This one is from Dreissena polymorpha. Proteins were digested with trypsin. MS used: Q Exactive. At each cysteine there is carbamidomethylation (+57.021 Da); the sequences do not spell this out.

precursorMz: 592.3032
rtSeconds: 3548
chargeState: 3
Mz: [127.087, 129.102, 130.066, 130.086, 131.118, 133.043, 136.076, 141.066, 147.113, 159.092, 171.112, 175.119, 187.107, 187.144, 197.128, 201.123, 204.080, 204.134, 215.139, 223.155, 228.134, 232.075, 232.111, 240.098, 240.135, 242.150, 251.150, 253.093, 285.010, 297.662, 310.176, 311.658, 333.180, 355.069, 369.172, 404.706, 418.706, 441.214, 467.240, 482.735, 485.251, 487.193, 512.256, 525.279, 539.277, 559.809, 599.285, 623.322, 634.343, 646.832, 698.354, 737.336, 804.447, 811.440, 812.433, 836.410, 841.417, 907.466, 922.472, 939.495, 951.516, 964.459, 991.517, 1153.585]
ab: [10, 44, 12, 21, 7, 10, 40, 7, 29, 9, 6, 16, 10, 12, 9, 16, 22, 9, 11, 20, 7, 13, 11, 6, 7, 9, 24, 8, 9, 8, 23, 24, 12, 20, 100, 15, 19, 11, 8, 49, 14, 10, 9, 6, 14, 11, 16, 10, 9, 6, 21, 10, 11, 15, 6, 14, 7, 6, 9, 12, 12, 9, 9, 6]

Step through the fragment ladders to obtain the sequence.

The precursor at m/z 592.3032 with charge 3+ has a neutral mass of 1773.888 Da.

y series (read from the C-terminus; start 19.018, water plus a proton):
y1 147.113: +128.095 = K
y2 310.176: +163.063 = Y
y3 441.214: +131.038 = M
y4 512.256: +71.042 = A
y5 599.285: +87.029 = S
y6 698.354: +99.069 = V
y7 811.440: +113.086 = L/I
y8 939.495: +128.055 = Q
y10 1153.585: +214.090 = a gap that could be D + V
Gap between the last y ion and the whole peptide (MH+): 621.31 = an open gap

For the b series, read from the N-terminus and start from a proton (1.007):
b2 251.150: +250.143 = a gap that could be H + L/I
b4 485.251: +234.101 = a gap that could be A + Y, or F + S, or H + P
b6 737.336: +252.085 = a gap that could be D + H
b7 836.410: +99.074 = V
b8 964.459: +128.049 = Q

Joining the ladders at b 485.251 and y 1153.585: 137.07 = H
Joining the ladders at b 737.336 and y 1153.585: 115.02 = D

These singly charged ions give only part of the sequence: (250.143 Da)(234.101 Da)HDVQLVSAMYK. I and L are not distinguished.

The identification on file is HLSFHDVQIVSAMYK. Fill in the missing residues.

- HL: calculated 250.143, observed 250.143
- SF: calculated 234.100, observed 234.101
The peptide's calculated mass is 1773.887 Da.

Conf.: 99%
Peak identities: 147.113 y1, 310.176 y2, 441.214 y3, 512.256 y4, 599.285 y5, 698.354 y6, 811.440 y7, 939.495 y8, 1153.585 y10, 251.150 b2, 485.251 b4, 311.658 b5²⁺, 737.336 b6, 369.172 b6²⁺, 836.410 b7, 418.706 b7²⁺, 964.459 b8, 482.735 b8²⁺, 539.277 b9²⁺, 129.102 y1-H2O, 130.086 y1-NH3, 922.472 y8-NH3, 467.240 b4-H2O, 623.322 b11-H2O²⁺, 223.155 a2, 187.107 VS internal, 201.123 LS internal, 228.134 VQ internal, 242.150 QI internal, 253.093 HD internal, 487.193 SFHD internal, 136.076 imm. Y